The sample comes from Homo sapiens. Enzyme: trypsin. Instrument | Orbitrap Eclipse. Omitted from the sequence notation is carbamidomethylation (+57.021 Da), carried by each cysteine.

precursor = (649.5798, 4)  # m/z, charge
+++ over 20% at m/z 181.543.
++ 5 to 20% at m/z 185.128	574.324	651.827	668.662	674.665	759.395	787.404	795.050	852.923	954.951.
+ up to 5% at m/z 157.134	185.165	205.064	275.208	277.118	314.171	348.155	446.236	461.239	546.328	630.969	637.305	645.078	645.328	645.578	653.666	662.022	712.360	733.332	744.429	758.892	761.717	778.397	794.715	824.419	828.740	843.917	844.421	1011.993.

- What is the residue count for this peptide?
  23 residues.

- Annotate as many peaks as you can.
  y2 +KK 275.208, y11++ 651.827, y13++ +TL 758.892, y14++ +G 787.404, y15++ +M 852.923, y17++ +GM(+15.99) 954.951, y18+++ +I 674.665, y19+++ +I 712.360, b2 +LA 185.128, b3 +E 314.171, b4 +F 461.239, b5 +I 574.324, b7 +IG 744.429, y14-H2O++ 778.397, y15-H2O++ 843.917, a2 157.134, a5 546.328, prec-H2O++++ 645.078, prec-NH3++++ 645.328, int. AEF 348.155, prec-NH3++++ isotope 645.578, y15-H2O++ isotope 844.421

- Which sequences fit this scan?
  LAEFIIGM(+15.99)MGTLCAPARDEEVKK 0.98

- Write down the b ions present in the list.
  b2, b3, b4, b5 and b7.

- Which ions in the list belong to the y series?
  y2, y11, y13, y14, y15, y17, y18 and y19.

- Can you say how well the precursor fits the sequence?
  Compared with the calculated m/z (649.5799), the error amounts to -0.2 ppm.